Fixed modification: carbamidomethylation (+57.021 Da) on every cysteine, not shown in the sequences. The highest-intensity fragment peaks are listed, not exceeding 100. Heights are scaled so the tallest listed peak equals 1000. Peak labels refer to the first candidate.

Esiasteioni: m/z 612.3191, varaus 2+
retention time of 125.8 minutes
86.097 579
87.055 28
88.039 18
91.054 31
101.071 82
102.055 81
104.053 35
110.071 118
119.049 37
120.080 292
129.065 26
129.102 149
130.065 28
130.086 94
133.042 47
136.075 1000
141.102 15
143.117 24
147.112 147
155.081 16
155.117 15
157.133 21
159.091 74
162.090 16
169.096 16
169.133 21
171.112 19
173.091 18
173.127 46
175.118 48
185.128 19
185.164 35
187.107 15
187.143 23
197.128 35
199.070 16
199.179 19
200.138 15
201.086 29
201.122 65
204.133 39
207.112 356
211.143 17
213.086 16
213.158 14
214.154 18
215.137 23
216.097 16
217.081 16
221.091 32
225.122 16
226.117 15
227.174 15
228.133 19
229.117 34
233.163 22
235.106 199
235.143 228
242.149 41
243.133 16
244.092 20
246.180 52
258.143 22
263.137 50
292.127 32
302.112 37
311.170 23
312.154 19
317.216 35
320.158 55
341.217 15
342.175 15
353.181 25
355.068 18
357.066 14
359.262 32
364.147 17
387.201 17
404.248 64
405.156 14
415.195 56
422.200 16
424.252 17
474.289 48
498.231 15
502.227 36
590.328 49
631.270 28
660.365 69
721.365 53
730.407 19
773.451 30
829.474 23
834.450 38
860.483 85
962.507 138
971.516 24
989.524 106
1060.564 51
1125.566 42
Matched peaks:
y1 +K 147.112
y2 +V 246.180
y3 +I 359.262
y4 +D 474.289
y5 +W 660.365
y6 +L 773.451
y7 +S 860.483
y8 +E 989.524
y9 +A 1060.564
b2 +YA 235.106
b3 +E 364.147
y1-H2O 129.102
y1-NH3 130.086
y8-H2O 971.516
a2 207.112
int(AE-CO) 173.091
int(SL-CO) 173.127
int(IV-CO) 185.164
int(ES-H2O) 199.070
int(AE) 201.086
int(SL) 201.122
int(IV) 213.158
int(ES) 217.081
int(DI) 229.117
int(WD) 302.112
int(SLW) 387.201
int(LWD) 415.195
int(SLWD) 502.227
immonium L/I 86.097
immonium D 88.039
immonium E 102.055
immonium Y 136.075
immonium W 159.091
Top candidate: YAESLWDIVK, 0.99
Formula: C58H86N12O17
Monoisotopic mass: 1222.6234 Da
Intensity explained: 60%
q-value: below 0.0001
Source protein: Sulfide:quinone oxidoreductase, mitochondrial (SQOR, A0A671WFM4)
Position in protein: 300-309
Species: Sparus aurata
Observed mass: 1222.624 Da
Order taken from the database: none
Probably co-isolated: VYGALMWSLGK (2+, m/z 612.83): y2 204.133, b2 263.137, y3 317.216, b3 320.158, y4 404.248, y5 590.328, y6 721.365, y7 834.450, y9 962.507, y10 1125.566

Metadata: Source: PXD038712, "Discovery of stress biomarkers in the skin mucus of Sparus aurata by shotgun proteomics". The biological source of the sample is Sparus aurata. Sample details: material: skin mucus; treatment: hypoxia. The proteins had been digested by trypsin. Instrument of acquisition: Q Exactive.